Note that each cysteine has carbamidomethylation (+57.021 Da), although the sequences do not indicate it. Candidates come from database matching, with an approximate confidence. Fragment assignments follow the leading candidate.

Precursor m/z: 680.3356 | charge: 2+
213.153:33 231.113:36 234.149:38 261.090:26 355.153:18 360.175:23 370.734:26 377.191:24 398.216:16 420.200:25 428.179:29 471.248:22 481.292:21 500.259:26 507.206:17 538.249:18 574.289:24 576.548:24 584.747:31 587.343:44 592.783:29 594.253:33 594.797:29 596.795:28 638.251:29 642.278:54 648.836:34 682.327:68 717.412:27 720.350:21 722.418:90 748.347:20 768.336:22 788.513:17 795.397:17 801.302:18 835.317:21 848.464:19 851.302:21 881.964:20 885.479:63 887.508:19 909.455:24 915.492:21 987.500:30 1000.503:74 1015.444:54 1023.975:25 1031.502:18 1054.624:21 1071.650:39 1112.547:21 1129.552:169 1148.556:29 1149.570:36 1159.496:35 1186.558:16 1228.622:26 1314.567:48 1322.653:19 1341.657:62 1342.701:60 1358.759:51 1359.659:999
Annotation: y5 722.418, y6 +Y 885.479, y7 +D 1000.503, y8 +E 1129.552, y9 +V 1228.622, b2 +MV 231.113, b5 +EDY 638.251, b6 +Y 801.302, b7 +K(hib) 1015.444, prec 1359.659
Candidates:
* MVEDYYK(hib)GIR (prob. 0.90)
Calculated monoisotopic mass: 1358.6540 Da
Error: +1.9 ppm
Bonds covered: 7 of 9
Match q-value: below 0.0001
Neutral mass: 1358.657 Da
Order not shown by the fragments: G8-R10

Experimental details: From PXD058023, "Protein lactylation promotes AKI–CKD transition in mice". The sample was sourced from Mus musculus. Sample details: material: kidney. enzyme=trypsin. The instrument was timsTOF Pro. Where isotope peaks gave a fragment's charge, it was converted to its singly charged m/z.